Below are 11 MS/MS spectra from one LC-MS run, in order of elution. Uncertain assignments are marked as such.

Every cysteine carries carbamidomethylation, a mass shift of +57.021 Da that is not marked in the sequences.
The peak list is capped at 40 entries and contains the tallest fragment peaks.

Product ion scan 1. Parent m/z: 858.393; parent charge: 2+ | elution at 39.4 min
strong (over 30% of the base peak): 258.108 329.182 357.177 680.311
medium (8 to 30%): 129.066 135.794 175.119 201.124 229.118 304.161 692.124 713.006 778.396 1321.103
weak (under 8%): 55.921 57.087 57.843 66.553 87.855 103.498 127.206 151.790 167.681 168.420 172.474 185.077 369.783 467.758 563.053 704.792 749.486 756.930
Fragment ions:
  175.119 y1
  304.161 y2
  680.311 y12++
  129.066 b2
  258.108 b3
  357.177 b4
  329.182 a4
  201.124 internal EV-CO
  229.118 internal EV
First choice: AGEVPNDENQSTGLER [very likely, 90%]

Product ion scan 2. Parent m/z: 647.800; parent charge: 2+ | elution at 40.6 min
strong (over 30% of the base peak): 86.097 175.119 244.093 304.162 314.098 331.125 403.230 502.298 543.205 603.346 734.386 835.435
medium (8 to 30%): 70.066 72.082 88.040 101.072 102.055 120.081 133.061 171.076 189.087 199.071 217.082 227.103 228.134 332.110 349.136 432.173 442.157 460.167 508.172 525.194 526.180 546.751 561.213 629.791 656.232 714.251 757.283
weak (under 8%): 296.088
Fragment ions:
  175.119 y1
  304.162 y2
  403.230 y3
  502.298 y4
  603.346 y5
  734.386 y6
  835.435 y7
  217.082 b2
  332.110 b3
  460.167 b4
  561.213 b5
  199.071 b2-H2O
  314.098 b3-H2O
  442.157 b4-H2O
  543.205 b5-H2O
  102.055 a1
  189.087 a2
  432.173 a4
  244.093 internal DQ
  331.125 internal SDQ
  72.082 imm. V
  88.040 imm. D
  101.072 imm. Q
First choice: ESDQTMTVVER [near certain, 99%]

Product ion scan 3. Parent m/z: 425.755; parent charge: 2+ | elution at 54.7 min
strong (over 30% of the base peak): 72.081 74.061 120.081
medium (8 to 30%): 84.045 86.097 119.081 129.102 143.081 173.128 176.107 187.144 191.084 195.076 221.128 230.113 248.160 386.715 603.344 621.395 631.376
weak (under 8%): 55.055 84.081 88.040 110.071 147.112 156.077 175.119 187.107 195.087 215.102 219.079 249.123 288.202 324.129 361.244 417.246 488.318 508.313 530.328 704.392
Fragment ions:
  147.112 y1
  248.160 y2
  361.244 y3
  508.313 y4
  621.395 y5
  230.113 b2
  603.344 b5
  704.392 b6
  129.102 y1-H2O
  74.061 a1
  417.246 precursor-NH3++
  84.045 imm. Q-NH3
  84.081 imm. K-NH3
  86.097 imm. L/I
  120.081 imm. F
First choice: TQLFLTK [near certain, 99%]

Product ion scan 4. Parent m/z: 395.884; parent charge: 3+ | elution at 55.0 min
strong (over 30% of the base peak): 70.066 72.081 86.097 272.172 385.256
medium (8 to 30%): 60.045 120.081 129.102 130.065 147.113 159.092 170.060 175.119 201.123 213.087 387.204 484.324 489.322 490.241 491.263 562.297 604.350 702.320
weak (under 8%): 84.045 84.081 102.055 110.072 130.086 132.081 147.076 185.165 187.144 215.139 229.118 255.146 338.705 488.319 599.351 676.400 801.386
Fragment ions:
  175.119 y1
  272.172 y2
  385.256 y3
  484.324 y4
  599.351 y5
  490.241 b4
  702.320 b6
  801.386 b7
  255.146 y2-NH3
  213.087 internal PD
  70.066 imm. P
  72.081 imm. V
  84.045 imm. E-H2O
  86.097 imm. L/I
  102.055 imm. E
  120.081 imm. F
First choice: GRFEPDVLPR [near certain, 99%]

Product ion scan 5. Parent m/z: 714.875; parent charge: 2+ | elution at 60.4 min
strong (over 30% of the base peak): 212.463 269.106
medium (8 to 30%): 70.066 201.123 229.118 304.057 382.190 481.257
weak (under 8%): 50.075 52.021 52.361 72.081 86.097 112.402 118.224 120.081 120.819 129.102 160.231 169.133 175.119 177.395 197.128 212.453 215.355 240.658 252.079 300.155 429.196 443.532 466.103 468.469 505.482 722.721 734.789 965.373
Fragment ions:
  175.119 y1
  269.106 b2
  382.190 b3
  481.257 b4
  72.081 imm. V
  86.097 imm. L/I
First choice: MHLVTVATCQLR [very likely, 90%]

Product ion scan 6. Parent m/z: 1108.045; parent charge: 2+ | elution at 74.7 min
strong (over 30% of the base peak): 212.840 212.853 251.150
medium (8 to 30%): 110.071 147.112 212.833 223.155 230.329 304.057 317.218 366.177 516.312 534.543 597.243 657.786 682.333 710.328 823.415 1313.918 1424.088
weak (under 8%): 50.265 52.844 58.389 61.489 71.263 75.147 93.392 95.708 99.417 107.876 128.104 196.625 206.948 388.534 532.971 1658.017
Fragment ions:
  147.112 y1
  317.218 y3
  516.312 y5
  251.150 b2
  366.177 b3
  597.243 b5
  710.328 b6
  823.415 b7
  223.155 a2
  682.333 a6
  110.071 imm. H
First choice: HIDCALIYQNQDEVAQGIK [very likely, 90%]

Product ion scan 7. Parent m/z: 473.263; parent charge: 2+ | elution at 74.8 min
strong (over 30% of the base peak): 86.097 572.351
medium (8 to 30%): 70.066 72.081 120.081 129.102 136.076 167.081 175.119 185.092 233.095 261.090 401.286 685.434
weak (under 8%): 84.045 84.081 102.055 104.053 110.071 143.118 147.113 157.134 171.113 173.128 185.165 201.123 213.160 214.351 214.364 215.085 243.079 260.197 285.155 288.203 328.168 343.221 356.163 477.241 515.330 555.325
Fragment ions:
  175.119 y1
  288.203 y2
  401.286 y3
  515.330 y4
  572.351 y5
  685.434 y6
  343.221 y6++
  261.090 b2
  555.325 y5-NH3
  243.079 b2-H2O
  356.163 b3-H2O
  102.055 a1
  233.095 a2
  143.118 internal IG-CO
  171.113 internal IG
  285.155 internal IGN
  84.045 imm. E-H2O
  86.097 imm. L/I
  104.053 imm. M
First choice: EMIGNLLR [near certain, 99%]

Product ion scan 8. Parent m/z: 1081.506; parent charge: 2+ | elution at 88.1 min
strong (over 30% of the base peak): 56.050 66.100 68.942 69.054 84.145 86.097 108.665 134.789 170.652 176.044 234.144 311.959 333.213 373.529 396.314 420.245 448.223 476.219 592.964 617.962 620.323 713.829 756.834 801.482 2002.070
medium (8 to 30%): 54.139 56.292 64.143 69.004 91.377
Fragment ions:
  234.144 y2
  333.213 y3
  420.245 y4
  620.323 y6
  476.219 b5
  448.223 a5
  86.097 imm. L/I
First choice: ISM(ox)AGLNSNNVDYFAESVSK [very likely, 90%]

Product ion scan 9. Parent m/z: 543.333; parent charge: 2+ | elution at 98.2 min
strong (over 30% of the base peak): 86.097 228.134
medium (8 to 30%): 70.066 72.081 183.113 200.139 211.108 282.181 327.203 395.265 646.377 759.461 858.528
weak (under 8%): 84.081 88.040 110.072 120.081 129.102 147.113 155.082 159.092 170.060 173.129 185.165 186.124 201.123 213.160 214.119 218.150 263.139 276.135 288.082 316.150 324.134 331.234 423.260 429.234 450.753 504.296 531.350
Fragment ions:
  147.113 y1
  218.150 y2
  331.234 y3
  531.350 y5
  646.377 y6
  759.461 y7
  858.528 y8
  228.134 b2
  327.203 b3
  129.102 y1-H2O
  201.123 y2-NH3
  211.108 b2-NH3
  423.260 b4-NH3
  200.139 a2
  185.165 internal VI-CO
  186.124 internal NV-CO
  213.160 internal VI
  214.119 internal NV
  316.150 internal IDS
  429.234 internal IDSI
  72.081 imm. V
  84.081 imm. K-NH3
  86.097 imm. L/I
  88.040 imm. D
First choice: LNVIDSILAK [near certain, 99%]

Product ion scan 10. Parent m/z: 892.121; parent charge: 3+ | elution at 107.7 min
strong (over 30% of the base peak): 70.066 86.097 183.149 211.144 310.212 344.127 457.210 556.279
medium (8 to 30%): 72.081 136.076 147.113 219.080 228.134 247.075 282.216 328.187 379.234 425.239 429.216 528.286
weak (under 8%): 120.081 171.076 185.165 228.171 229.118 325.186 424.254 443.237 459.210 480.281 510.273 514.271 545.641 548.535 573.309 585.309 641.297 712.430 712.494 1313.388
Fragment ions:
  443.237 y4
  514.271 y5
  585.309 y6
  573.309 y11++
  247.075 b2
  344.127 b3
  457.210 b4
  556.279 b5
  219.080 a2
  429.216 a4
  528.286 a5
  183.149 internal PI-CO
  211.144 internal PI
  229.118 internal DI
  310.212 internal PIV
  70.066 imm. P
  72.081 imm. V
  86.097 imm. L/I
  136.076 imm. Y
First choice: DMPIVPSIGNNDIYPHNVLAAGPNR [very likely, 90%]

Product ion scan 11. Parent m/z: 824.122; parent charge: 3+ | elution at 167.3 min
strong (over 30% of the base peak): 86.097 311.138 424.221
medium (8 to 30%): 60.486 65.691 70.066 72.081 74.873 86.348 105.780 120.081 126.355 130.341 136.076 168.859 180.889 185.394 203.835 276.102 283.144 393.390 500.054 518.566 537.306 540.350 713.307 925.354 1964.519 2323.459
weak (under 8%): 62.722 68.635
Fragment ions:
  540.350 y5
  311.138 b2
  424.221 b3
  537.306 b4
  283.144 a2
  70.066 imm. P
  72.081 imm. V
  86.097 imm. L/I
  120.081 imm. F
  136.076 imm. Y
First choice: YFILPDSLPLDTLLVDDAPKPK [toss-up, 60%]

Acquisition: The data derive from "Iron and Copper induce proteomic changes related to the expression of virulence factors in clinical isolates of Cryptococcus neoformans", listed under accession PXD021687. The biological source of the sample is Cryptococcus neoformans VNI. Sample conditions: strain: clinical isolate 2807 (VNI); material: cytoplasmic protein extract of yeast cells; medium: minimal medium. The protein sample was treated with trypsin for digestion. The mass spectrometer was Q Exactive HF.